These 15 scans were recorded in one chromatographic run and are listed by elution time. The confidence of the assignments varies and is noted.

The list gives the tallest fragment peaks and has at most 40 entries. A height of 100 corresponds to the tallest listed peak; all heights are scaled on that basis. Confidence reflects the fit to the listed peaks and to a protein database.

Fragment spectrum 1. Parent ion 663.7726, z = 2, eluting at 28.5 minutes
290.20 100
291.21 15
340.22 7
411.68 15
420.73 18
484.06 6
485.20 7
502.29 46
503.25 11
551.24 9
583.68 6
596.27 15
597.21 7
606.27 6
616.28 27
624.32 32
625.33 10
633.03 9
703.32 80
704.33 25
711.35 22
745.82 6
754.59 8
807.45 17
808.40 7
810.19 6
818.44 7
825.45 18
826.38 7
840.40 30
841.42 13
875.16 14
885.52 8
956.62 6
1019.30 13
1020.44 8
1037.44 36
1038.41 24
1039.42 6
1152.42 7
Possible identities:
- C(pyrocam)TLEHSNPDDR | 70%
Fragment ions:
mz,ion
290.20,y2
703.32,y6
502.29,y4
1037.44,b9
624.32,b5
840.40,y7
616.28,y5
704.33,y6 M+1
1038.41,b9 M+1
711.35,b6
825.45,b7
420.73,y7^2
807.45,b7-H2O
411.68,y7-H2O^2
596.27,a5
841.42,y7 M+1
503.25,y4 M+1
625.33,b5 M+1
1152.42,b10
826.38,b7 M+1
340.22,b3-H2O
606.27,b5-H2O

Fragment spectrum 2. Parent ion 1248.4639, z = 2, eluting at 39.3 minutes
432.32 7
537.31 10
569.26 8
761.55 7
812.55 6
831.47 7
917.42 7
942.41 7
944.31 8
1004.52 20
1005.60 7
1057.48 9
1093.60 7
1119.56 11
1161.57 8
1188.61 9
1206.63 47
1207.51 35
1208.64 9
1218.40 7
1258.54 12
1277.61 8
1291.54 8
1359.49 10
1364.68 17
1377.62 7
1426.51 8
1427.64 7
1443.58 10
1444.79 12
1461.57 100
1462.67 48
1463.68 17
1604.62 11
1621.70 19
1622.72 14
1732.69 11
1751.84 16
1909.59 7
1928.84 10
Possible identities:
- YFSTSC(cam)EC(cam)PSASDSSC(cam)TSYN(deam)GK | 85%
Chemical formula: C100H146N26O43S3
Fragment ions:
mz,ion
1461.57,y14
1462.67,y14 M+1
1206.63,y11
1207.51,y11 M+1
1004.52,y9
1621.70,y15
1364.68,y13
1622.72,y15 M+1
1119.56,y10
1604.62,y15-NH3
1732.69,y16-H2O
1359.49,b12-H2O
1443.58,y14-H2O
1188.61,y11-H2O
1277.61,y12
569.26,y5
1093.60,y20^2
917.42,y8
1377.62,b12
1005.60,y9 M+1
812.55,y7-H2O

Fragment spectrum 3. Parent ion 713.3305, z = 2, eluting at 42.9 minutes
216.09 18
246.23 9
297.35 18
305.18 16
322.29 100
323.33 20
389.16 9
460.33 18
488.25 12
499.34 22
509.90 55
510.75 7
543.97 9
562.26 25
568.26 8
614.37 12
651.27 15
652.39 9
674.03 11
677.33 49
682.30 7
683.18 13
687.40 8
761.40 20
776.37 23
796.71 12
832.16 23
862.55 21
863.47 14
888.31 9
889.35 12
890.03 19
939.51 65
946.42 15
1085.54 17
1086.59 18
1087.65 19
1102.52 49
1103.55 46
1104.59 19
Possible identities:
- QYDRTFYEFR as its M+1 isotope | 90%
Chemical formula: C66H89N17O19
Fragment ions:
mz,ion
322.29,y2
509.90,y7^2
862.55,y6
761.40,y5
1086.59,b8-NH3
1085.54,b8-H2O
305.18,y2-NH3
863.47,y6 M+1
614.37,y4
389.16,b3-H2O

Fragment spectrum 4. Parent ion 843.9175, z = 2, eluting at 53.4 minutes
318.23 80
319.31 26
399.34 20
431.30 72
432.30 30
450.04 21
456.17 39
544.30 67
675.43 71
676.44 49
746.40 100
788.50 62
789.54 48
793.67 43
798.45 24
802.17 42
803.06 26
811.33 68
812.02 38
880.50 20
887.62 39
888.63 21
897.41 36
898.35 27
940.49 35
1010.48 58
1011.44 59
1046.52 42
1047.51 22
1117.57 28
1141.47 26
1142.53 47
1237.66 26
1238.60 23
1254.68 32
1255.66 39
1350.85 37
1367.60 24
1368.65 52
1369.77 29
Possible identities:
- QHSNSNMVIMLIGN(deam)K | 60%
- QHSNSNMVIMLIGNK as its M+1 isotope | 20%
Fragment ions (top candidate):
mz,ion
1011.44,b9
1368.65,b12
676.44,y6
789.54,y7
1142.53,b10
1255.66,b11
432.30,y4
1369.77,b12 M+1
1237.66,b11-H2O
450.04,b8^2 or b4-NH3
880.50,b8-H2O

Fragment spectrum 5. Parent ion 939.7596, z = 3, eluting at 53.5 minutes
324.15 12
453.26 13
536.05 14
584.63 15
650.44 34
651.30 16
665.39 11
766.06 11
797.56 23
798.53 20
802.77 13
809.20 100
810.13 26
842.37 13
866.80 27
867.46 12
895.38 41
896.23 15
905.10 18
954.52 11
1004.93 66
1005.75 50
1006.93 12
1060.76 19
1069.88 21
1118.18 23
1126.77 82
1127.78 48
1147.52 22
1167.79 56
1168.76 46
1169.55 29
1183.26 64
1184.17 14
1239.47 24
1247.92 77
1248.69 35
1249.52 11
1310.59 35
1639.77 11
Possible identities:
- YC(cam)EINEYGGN(deam)SFSKPC(cam)IFPSKYR | 40%
Fragment ions:
mz,ion
809.20,y13^2
1126.77,y19^2
1247.92,y21^2
1004.93,y17^2
1183.26,y20^2
1167.79,y9
1168.76,y9 M+1
895.38,y15^2
650.44,y5
866.80,y14^2
797.56,y6
1069.88,y18^2
1060.76,y18-H2O^2
651.30,y5 M+1
584.63,y9^2
536.05,y8^2
453.26,b3
324.15,b2
954.52,b16^2 or b7-H2O

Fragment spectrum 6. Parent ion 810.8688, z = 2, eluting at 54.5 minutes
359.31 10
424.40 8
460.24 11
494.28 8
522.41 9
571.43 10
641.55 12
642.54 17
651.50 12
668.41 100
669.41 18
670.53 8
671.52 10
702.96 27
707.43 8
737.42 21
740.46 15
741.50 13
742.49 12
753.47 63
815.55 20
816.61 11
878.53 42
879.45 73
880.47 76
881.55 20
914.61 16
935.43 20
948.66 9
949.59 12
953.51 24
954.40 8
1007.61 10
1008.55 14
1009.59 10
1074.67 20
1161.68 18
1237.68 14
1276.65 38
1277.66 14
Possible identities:
- DTKDSC(cam)VFPFNYK | 99%
Chemical formula: C73H105N17O23S
Fragment ions:
mz,ion
668.41,y5
753.47,y12^2
1276.65,y10
702.96,y11^2
953.51,b8
935.43,b8-H2O
1074.67,y8
815.55,y6
1161.68,y9
669.41,y5 M+1
914.61,y7
1277.66,y10 M+1
651.50,y5-NH3
460.24,b4
816.61,y6 M+1
571.43,y4
707.43,b6
954.40,b8 M+1
424.40,y3

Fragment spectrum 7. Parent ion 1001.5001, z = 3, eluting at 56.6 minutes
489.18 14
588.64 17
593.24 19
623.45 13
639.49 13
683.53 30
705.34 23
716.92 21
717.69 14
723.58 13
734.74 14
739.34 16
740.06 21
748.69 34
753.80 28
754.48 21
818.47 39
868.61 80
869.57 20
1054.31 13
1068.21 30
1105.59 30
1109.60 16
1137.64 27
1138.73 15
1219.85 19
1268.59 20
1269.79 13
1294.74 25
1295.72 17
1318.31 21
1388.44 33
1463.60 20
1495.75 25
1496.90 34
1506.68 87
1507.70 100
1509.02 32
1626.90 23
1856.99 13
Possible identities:
- KVPANEHTIQYTLPDGQQIYLC(cam)QER as its M+1 isotope | 70%
- KVPAN(deam)EHTIQYTLPDGQQIYLC(cam)QER | 10%
The 1 Da shift has two readings: isotope or deamidation.
Fragment ions (top candidate):
mz,ion
1507.70,y12 M+1
1506.68,y12
868.61,y6
748.69,b13^2
753.80,y12^2
1294.74,y10 or y21-H2O^2
1495.75,b13
705.34,y5
869.57,y6 M+1
1109.60,y8
739.34,b13-H2O^2
639.49,b6

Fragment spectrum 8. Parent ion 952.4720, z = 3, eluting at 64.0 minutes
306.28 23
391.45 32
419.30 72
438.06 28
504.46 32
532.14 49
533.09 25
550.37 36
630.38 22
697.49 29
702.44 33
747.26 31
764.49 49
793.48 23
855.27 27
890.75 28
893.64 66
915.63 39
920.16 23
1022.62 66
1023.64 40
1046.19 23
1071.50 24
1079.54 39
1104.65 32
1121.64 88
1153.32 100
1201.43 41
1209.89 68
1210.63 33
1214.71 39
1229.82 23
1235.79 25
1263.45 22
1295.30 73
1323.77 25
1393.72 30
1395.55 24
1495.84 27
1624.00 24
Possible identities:
- EHGLIFM(ox)ETSAKTASNVEEAFINTAK as its M+1 isotope | 90%
Chemical formula: C124H196N32O43S
Fragment ions:
mz,ion
1153.32,y21^2
1121.64,y10
419.30,b4-H2O
1209.89,y22^2
1022.62,y9
893.64,y8
764.49,y7
1023.64,y9 M+1
1079.54,y20^2
1214.71,b11-H2O
550.37,b5
1104.65,y10-NH3
1393.72,y13
697.49,b6 or y13^2
890.75,y17^2
1235.79,y11
306.28,b3-H2O
1046.19,b19^2

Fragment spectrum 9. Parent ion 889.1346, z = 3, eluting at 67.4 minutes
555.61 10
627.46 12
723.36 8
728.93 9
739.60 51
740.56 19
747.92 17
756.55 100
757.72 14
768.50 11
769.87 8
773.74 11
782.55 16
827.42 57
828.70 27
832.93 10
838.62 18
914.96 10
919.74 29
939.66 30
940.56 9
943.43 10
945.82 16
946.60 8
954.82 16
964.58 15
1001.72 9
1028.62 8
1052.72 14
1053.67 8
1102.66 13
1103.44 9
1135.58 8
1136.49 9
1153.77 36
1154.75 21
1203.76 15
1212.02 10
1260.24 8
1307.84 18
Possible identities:
- NWGLRAEPQTPGPGTYTVPSLLGPR as its M+1 isotope | 98%
Chemical formula: C120H186N34O35
Fragment ions:
mz,ion
756.55,y15^2
827.42,b7
739.60,y7
1153.77,b10
939.66,y9
919.74,y18^2
1154.75,b10 M+1
740.56,y7 M+1
838.62,y8
1307.84,b12
954.82,b18-H2O^2
1203.76,y11
1052.72,b9
1102.66,y10
627.46,b5
555.61,y5
940.56,y9 M+1
1135.58,b10-H2O
1053.67,b9 M+1
769.87,y22^3

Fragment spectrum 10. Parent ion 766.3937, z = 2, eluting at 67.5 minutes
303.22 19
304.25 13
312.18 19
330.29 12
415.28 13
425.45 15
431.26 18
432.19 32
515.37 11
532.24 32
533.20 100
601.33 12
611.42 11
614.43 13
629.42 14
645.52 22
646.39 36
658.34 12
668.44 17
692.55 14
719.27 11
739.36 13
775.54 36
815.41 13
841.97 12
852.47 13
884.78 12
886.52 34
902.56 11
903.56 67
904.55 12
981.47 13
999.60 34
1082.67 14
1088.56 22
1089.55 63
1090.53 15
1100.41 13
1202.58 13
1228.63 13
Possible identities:
- VTEIWQELTQQ(deam)R | 70%
- VTEIWQELTQ(deam)QR | 25%
Too few site-determining ions to place the modification firmly.
Fragment ions (top candidate):
mz,ion
533.20,y4
903.56,y7
1089.55,y8
775.54,y6
646.39,y5
999.60,b8
886.52,b7
432.19,y3
312.18,b3-H2O
1090.53,y8 M+1
425.45,b4-H2O
629.42,b5
1082.67,b9-H2O
981.47,b8-H2O
1228.63,b10
415.28,a4 or y3-NH3
1100.41,b9
1202.58,y9
739.36,b6-H2O
904.55,y7 M+1
601.33,a5
330.29,b3
611.42,b5-H2O
515.37,y4-H2O

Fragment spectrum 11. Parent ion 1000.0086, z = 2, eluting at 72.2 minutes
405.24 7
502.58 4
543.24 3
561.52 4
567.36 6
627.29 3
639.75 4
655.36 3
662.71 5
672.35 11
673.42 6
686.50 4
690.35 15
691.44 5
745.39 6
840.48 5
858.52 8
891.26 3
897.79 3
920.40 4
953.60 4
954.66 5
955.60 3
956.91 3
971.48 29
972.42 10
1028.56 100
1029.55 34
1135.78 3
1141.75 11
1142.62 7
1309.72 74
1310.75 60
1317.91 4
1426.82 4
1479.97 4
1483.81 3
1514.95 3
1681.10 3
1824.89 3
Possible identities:
- FAADN(deam)GIPAIPGEQLVTER | 85%
Chemical formula: C88H139N23O30
Fragment ions:
mz,ion
1028.56,y9
1309.72,y12
1310.75,y12 M+1
1029.55,y9 M+1
971.48,b10
690.35,b7
672.35,b7-H2O
1141.75,y10
972.42,b10 M+1
858.52,b9
1142.62,y10 M+1
745.39,y6
691.44,b7 M+1
840.48,b9-H2O
953.60,b10-H2O
1479.97,y14
891.26,y17^2
1824.89,b18
655.36,y12^2

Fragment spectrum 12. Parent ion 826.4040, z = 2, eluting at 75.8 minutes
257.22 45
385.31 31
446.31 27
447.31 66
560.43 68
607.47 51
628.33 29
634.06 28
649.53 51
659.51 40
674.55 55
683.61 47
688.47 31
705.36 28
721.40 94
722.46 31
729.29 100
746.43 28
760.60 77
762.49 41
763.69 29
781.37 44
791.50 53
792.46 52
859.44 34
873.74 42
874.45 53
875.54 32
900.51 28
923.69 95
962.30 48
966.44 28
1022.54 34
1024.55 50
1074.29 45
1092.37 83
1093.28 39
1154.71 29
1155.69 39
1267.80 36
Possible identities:
- C(pyrocam)LQNETYTVLTQAK | 70%
Fragment ions:
mz,ion
729.29,b6
923.69,y8
1092.37,b9
760.60,y7
560.43,y5
447.31,y4
874.45,b7-H2O
1024.55,y9
257.22,b2
659.51,y6
1093.28,b9 M+1
1267.80,y11
875.54,b7-H2O M+1
385.31,b3
628.33,b5

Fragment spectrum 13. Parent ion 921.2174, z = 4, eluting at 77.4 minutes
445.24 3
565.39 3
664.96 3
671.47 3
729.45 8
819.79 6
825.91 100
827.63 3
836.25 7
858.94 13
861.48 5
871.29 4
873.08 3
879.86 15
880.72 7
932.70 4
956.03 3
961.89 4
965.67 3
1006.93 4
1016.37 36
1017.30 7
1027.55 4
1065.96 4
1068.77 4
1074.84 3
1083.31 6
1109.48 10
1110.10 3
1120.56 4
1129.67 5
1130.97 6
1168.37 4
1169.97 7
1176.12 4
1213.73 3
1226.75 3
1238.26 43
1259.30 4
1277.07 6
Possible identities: not identified

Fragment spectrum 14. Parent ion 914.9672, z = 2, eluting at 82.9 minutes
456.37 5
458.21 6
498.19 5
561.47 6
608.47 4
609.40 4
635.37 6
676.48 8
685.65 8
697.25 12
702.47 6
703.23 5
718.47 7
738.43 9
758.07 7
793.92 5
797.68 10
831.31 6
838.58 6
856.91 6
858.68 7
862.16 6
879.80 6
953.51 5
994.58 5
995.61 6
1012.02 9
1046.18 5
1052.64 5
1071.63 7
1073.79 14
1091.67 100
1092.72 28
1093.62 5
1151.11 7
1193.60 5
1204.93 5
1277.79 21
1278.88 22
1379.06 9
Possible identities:
- VYTSTWPYLNWIASK | 90%
Chemical formula: C89H125N19O23
Fragment ions:
mz,ion
1091.67,y9
1092.72,y9 M+1
1277.79,y10
1073.79,y9-H2O
738.43,b6
718.47,y6
994.58,y8

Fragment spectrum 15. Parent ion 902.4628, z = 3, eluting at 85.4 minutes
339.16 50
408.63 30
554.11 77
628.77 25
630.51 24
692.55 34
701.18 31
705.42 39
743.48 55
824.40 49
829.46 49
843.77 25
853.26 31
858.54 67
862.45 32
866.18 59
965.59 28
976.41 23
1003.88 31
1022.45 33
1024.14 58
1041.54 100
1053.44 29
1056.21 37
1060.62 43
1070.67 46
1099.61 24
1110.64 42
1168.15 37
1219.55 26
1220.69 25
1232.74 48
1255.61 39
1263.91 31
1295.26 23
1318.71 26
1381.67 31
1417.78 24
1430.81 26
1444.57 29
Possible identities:
- FPGALDGATYILVMVDPDAPSRSSPK as its M+1 isotope | 60%
Fragment ions:
mz,ion
1041.54,y10
1024.14,y19^2
743.48,y14^2
829.46,y8
1255.61,y12
1022.45,b20^2
853.26,y25^3
1318.71,b13
1219.55,b12
628.77,y12^2
1220.69,b12 M+1
976.41,b10-NH3

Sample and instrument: Species of origin: Sus scrofa domesticus. Sample details: strain: Pietrain; material: epididymal spermatozoa; health: mature fertile; fraction: gel band 14; extract: SDS extraction, SDS-PAGE in-gel tryptic digest. The proteins had been digested by trypsin. For these measurements the instrument was LTQ Orbitrap Velos and fragmentation was done by CID. Fragment masses are of low resolution, good to about 0.5 m/z.